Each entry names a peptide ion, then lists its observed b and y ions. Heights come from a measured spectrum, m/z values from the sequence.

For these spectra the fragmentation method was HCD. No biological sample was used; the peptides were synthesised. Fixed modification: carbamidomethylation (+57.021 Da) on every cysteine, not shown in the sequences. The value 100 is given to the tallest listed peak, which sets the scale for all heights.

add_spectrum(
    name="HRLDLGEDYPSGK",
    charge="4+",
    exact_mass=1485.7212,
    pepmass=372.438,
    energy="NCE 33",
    mz=np.array([147.113, 194.613, 204.134, 261.643, 291.166, 294.167, 318.185, 346.696, 388.219, 407.251, 411.217, 468.730, 522.278, 597.288, 635.362, 692.384, 821.426, 936.453]),
    y=np.array([43.0, 29.0, 42.0, 100.0, 68.0, 14.0, 14.0, 44.0, 60.0, 2.0, 38.0, 62.0, 46.0, 4.0, 13.0, 35.0, 14.0, 13.0]),
    ann=["y1", "y4^2+", "y2", "b4^2+", "y3", "b2", "b5^2+", "b6^2+", "y4", "b3", "b7^2+", "b8^2+", "b4", "y11^2+", "b5", "b6", "b7", "b8"]
)

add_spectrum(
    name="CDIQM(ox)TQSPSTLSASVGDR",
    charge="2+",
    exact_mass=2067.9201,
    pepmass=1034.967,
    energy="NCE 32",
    mz=np.array([175.119, 276.065, 347.167, 389.149, 446.236, 517.208, 533.268, 604.305, 664.243, 691.337, 765.291, 804.421, 893.349, 905.469, 980.381, 992.501, 1089.553, 1176.585, 1304.644, 1405.692, 1552.727]),
    y=np.array([18.0, 41.0, 22.0, 28.0, 6.0, 18.0, 16.0, 11.0, 10.0, 35.0, 3.0, 14.0, 2.0, 9.0, 3.0, 7.0, 100.0, 66.0, 24.0, 33.0, 9.0]),
    ann=["y1", "b2", "y3", "b3", "y4", "b4", "y5", "y6", "b5", "y7", "b6", "y8", "b7", "y9", "b8", "y10", "y11", "y12", "y13", "y14", "y15"]
)

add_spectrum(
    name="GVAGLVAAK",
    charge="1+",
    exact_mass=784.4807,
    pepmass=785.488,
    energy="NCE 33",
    mz=np.array([147.113, 157.097, 218.150, 228.134, 285.156, 289.187, 388.255, 398.240, 497.308, 501.340, 558.361, 568.345, 629.398, 639.382]),
    y=np.array([21.0, 8.0, 28.0, 20.0, 43.0, 72.0, 70.0, 100.0, 33.0, 10.0, 22.0, 22.0, 29.0, 9.0]),
    ann=["y1", "b2", "y2", "b3", "b4", "y3", "y4", "b5", "b6", "y5", "y6", "b7", "y7", "b8"]
)

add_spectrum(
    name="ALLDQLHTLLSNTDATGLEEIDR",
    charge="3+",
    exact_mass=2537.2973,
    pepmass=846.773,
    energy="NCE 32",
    mz=np.array([175.119, 185.128, 290.146, 298.213, 403.230, 413.239, 416.214, 446.748, 466.738, 503.290, 532.273, 541.298, 559.832, 603.348, 654.382, 660.370, 661.315, 710.893, 768.407, 774.399, 791.441, 831.421, 854.449, 892.489, 932.468, 942.969, 1003.505, 1005.573, 1121.053, 1177.595, 1205.689, 1219.580, 1319.732, 1333.623, 1420.655, 1533.739]),
    y=np.array([30.0, 40.0, 11.0, 7.0, 14.0, 5.0, 1.0, 2.0, 3.0, 2.0, 29.0, 5.0, 2.0, 2.0, 5.0, 2.0, 49.0, 5.0, 3.0, 26.0, 9.0, 100.0, 1.0, 14.0, 63.0, 3.0, 42.0, 26.0, 1.0, 3.0, 7.0, 13.0, 5.0, 5.0, 7.0, 2.0]),
    ann=["y1", "b2", "y2", "b3", "y3", "b4", "y7^2+", "b8^2+", "y8^2+", "b9^2+", "y4", "b5", "b10^2+", "b11^2+", "b6", "b12^2+", "y5", "b13^2+", "b14^2+", "y6", "b7", "y7", "b16^2+", "b8", "y8", "y17^2+", "y9", "b9", "y20^2+", "y21^2+", "b11", "y11", "b12", "y12", "y13", "y14"]
)

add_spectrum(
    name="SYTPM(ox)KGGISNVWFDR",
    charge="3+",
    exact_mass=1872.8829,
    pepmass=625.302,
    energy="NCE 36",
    mz=np.array([175.119, 219.111, 251.103, 290.146, 352.150, 437.214, 623.294, 639.833, 713.351, 722.362, 761.877, 812.401, 836.405, 923.437, 951.460, 1036.521, 1093.542, 1150.564, 1152.535, 1278.659]),
    y=np.array([42.0, 1.0, 43.0, 8.0, 11.0, 47.0, 100.0, 12.0, 4.0, 27.0, 14.0, 1.0, 19.0, 30.0, 1.0, 5.0, 10.0, 40.0, 5.0, 12.0]),
    ann=["y1", "y3^2+", "b2", "y2", "b3", "y3", "y4", "y11^2+", "y12^2+", "y5", "y13^2+", "y14^2+", "y6", "y7", "b9", "y8", "y9", "y10", "b11", "y11"]
)